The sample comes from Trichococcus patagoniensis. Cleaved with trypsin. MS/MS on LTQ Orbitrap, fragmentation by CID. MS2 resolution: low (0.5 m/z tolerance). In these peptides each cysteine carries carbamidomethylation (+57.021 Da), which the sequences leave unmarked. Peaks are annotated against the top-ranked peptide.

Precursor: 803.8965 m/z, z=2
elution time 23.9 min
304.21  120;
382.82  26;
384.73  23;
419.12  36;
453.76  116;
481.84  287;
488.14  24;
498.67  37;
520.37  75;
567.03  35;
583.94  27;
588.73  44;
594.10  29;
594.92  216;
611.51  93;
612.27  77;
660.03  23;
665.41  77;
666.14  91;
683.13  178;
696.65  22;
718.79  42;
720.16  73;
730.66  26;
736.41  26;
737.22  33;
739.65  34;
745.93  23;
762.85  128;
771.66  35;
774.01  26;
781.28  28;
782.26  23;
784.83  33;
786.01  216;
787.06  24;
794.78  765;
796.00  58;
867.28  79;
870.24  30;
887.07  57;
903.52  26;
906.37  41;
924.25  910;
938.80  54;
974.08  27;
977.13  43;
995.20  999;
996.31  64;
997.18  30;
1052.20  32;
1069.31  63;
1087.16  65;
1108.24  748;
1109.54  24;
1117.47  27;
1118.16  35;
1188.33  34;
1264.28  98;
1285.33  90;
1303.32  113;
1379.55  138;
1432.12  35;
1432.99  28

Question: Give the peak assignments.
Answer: y2 304.21, y3 419.12, y6 720.16, y7 867.28, y8 924.25, y9 995.20, y10 1108.24, y12 1264.28, y13 1379.55, y14++ 739.65, b7 683.13, b9 887.07, b12 1188.33, b13 1303.32, y8-H2O 906.37, y8-H2O++ 453.76, y9-H2O 977.13, b5-NH3 481.84, b6-H2O 594.10, b7-NH3 666.14, b9-NH3 870.24, b11-H2O 1069.31, b13-H2O 1285.33, precursor-H2O++ 794.78, y9 iso1 996.31

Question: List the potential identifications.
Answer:
#1 QVDGVIAGM(ox)SITDER, probability 99%